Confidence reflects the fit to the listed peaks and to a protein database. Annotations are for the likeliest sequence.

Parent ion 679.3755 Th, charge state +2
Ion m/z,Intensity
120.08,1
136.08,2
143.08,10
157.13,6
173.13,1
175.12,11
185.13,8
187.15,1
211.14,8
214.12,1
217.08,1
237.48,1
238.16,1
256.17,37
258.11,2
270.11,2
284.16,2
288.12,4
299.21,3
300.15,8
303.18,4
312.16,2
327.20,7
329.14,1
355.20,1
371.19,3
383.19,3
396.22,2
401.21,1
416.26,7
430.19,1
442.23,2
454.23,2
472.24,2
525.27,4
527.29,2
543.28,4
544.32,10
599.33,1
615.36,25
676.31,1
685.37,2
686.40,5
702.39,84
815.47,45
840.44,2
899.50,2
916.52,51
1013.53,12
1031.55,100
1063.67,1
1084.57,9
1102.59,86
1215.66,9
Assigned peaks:
175.12,y1
303.18,y2
416.26,y3
544.32,y4
615.36,y5
702.39,y6
815.47,y7
916.52,y8
1031.55,y9
1102.59,y10
1215.66,y11
143.08,b2
256.17,b3
327.20,b4
442.23,b5
543.28,b6
527.29,y4-17
685.37,y6-17
1013.53,y9-18
1084.57,y10-18
599.33,y11-18^2
238.16,b3-18
525.27,b6-18
299.21,a4
157.13,internal AL-28
185.13,internal AL
217.08,internal DT
270.11,internal ADT-18
288.12,internal ADT
300.15,internal LAD
371.19,internal ALAD
Candidate sequences:
1. AALADTLSAQLQR (near certain)
Mods: none
Mass error: +0.2 ppm
Intensity explained: 92%
Backbone bonds with an ion: 11 of 12
Neutral mass: 1356.736 Da

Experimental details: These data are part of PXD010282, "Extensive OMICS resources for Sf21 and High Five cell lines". Organisms in this study: Spodoptera frugiperda and Trichoplusia ni. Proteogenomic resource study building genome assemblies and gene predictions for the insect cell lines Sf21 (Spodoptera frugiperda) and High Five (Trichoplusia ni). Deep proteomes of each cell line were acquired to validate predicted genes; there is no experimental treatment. Conditions of this sample: strain: High Five; material: cells; extract: tryptic peptides, high pH reversed-phase prefractionated; method: MaxQuant Andromeda peak list, HCD FTMS. Proteolysis was carried out with trypsin. Fragments with a clear isotope pattern were recalculated as singly charged ions.